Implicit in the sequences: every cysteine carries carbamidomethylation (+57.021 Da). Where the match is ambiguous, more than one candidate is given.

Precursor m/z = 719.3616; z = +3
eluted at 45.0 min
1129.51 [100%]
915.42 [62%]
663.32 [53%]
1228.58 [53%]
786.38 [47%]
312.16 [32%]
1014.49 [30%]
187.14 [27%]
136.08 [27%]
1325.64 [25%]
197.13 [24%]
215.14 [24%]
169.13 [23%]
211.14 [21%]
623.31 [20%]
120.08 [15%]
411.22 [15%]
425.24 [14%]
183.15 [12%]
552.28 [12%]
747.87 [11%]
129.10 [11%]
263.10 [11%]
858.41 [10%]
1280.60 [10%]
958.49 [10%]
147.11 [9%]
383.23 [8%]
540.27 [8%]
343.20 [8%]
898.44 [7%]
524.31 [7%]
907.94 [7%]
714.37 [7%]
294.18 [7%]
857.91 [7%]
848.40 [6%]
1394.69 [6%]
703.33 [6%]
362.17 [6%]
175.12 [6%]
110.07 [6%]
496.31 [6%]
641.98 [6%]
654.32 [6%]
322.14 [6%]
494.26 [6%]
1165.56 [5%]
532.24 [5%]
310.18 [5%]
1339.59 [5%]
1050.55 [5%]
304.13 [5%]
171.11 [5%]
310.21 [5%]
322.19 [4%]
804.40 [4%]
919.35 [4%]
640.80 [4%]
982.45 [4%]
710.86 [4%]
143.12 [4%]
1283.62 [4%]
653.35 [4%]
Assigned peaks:
120.08  imm. F
129.10  y1-18
136.08  imm. Y
147.11  y1
187.14  a2
197.13  b2-18
215.14  b2
294.18  y2
304.13  internal-GYT-18
322.14  internal-GYT
343.20  b3
425.24  b4-17
494.26  y4
640.80  y11^2+
747.87  y13^2+
857.91  y15^2+
858.41  y15^2+ iso1
898.44  y16-18^2+
1050.55  y9
1280.60  y11
Peptide matches:
* TLQVGYTIDDAEEKVAEFK [99%]
Formula: C96H150N22O34 | Mass error: -2.6 ppm | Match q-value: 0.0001 | Precursor neutral mass: 2155.063 Da | Order taken from the database: T1-L2, G5-Y6, T7-I8, A11-V15, A16-E17

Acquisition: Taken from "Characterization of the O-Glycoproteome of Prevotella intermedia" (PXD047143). The biological source of the sample is Prevotella intermedia ATCC 25611 = DSM 20706. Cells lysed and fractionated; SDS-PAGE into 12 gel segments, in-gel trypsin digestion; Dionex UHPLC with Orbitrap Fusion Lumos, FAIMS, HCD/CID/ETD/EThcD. The digestion used trypsin. MS/MS acquired on Orbitrap Fusion Lumos.